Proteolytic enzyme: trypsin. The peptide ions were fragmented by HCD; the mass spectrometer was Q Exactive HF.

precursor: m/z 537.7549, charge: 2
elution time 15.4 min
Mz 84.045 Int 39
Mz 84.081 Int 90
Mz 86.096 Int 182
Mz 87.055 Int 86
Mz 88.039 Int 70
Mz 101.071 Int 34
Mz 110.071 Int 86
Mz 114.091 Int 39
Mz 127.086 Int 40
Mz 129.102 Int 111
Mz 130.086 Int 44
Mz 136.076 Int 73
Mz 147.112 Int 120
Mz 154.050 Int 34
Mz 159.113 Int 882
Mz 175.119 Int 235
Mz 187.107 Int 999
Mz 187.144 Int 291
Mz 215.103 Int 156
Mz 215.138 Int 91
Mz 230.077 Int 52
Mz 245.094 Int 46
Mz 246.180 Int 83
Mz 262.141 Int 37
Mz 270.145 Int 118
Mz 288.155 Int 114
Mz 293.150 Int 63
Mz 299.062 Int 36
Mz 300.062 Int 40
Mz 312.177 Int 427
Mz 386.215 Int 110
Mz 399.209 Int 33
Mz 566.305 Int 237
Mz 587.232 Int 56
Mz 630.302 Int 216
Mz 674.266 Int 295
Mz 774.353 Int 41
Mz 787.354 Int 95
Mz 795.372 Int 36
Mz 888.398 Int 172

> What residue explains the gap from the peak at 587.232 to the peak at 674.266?
Here the gap is 87.034, a match for serine (S) with its residue mass of 87.032.

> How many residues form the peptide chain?
It has 9 residues.

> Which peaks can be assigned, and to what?
86.096 is immonium L/I | 88.039 is immonium D | 110.071 is immonium H | 159.113 is a2 | 175.119 is y1 | 187.107 is b2 | 187.144 is TL-CO internal | 215.138 is TL internal | 270.145 is b3-H2O | 288.155 is b3 | 312.177 is y2 | 587.232 is y4 | 674.266 is y5 | 787.354 is y6 | 888.398 is y7

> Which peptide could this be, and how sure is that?
  SVTLSC(+57.02)DHR | 99%

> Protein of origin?
Dihydrolipoyllysine-residue acetyltransferase component of pyruvate dehydrogenase complex, mitochondrial (DLAT, P10515, Homo sapiens), residues 613 to 621.

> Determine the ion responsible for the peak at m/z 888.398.
mz=888.398; ion=y7; description=the last 7 residues (TLSCDHR), charge 1+